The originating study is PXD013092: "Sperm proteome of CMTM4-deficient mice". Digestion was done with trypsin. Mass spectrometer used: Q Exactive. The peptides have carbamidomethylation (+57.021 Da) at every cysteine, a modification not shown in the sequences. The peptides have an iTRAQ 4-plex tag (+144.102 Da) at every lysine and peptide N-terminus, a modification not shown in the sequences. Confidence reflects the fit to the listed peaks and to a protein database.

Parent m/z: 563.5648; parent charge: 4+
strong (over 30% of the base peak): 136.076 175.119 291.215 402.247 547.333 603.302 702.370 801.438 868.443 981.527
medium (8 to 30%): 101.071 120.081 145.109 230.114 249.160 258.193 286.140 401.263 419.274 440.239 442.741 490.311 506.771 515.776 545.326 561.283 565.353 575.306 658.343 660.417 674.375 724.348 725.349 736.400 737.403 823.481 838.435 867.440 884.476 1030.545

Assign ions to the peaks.
y1 291.22, y2 419.27, y3 490.31, y4 547.33, y5 660.42, y6 823.48, b3 440.24, b4 603.30, b5 702.37, b6 801.44, b8 1030.55, b8^2+ 515.78, b11^2+ 658.34, y2-H2O 401.26, y2-NH3 402.25, b7-H2O 884.48, b7-H2O^2+ 442.74, b8-H2O^2+ 506.77, a4 575.31, a5 674.38, int(TQ) 230.11, int(LDG) 286.14, Imm-Q 101.07, Imm-Y 136.08, cleaved tag 145.11

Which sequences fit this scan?
HTGYVVTQLDGLYLGAQK [confident]

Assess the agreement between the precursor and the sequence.
That is an error of +2.2 ppm, since the calculated m/z is 563.5636.